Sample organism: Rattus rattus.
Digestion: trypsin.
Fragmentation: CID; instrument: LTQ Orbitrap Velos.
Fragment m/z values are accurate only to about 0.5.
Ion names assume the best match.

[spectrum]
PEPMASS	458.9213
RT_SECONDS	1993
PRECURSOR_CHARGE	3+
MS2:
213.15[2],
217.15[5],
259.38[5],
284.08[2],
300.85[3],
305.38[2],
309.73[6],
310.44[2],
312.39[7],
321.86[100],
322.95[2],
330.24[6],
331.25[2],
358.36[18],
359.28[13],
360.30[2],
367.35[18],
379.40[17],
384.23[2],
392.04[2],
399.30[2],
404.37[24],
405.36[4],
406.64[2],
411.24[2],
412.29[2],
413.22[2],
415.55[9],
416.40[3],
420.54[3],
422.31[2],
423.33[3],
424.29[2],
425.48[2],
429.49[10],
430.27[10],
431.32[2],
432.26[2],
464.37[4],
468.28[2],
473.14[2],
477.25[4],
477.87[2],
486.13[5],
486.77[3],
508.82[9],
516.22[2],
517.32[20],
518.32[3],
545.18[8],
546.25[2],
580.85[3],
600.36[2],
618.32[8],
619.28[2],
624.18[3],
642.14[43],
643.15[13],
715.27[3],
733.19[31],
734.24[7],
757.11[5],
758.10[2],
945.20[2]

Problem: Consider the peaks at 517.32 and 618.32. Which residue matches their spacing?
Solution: A residue mass of 101.05, that of threonine (T), matches the observed gap of 101.00.

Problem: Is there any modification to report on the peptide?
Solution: Yes, it carries an iTRAQ 8-plex tag on the N-terminus.

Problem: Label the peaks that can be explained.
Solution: y4+ 430.27 | y5+ 545.18 | y6+ 642.14 | y6++ 321.86 | y7+ 757.11 | y7++ 379.40 | y8++ 429.49 | y9++ 486.13 | b1+ 404.37 | b2+ 517.32 | b3+ 618.32 | b4+ 733.19 | b4++ 367.35 | b5++ 415.55 | b7++ 508.82 | b4-H2O+ 715.27 | b6-H2O++ 464.37 | b1+ iso1 405.36 | y4+ iso1 431.32 | b2+ iso1 518.32 | y5+ iso1 546.25 | b3+ iso1 619.28 | y6+ iso1 643.15 | b4+ iso1 734.24 | y7+ iso1 758.10

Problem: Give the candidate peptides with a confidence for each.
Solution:
#1 [iTRAQ8plex]-VLTDPDAPSR: 99%

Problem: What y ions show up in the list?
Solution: y4, y5, y6, y7, y8 and y9.

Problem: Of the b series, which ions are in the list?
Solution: b1, b2, b3, b4, b5 and b7.

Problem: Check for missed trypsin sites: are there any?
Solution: Count: 0.

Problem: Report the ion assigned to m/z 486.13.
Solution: The peak at m/z 486.13 is y9++: the last 9 residues (LTDPDAPSR), charge 2+.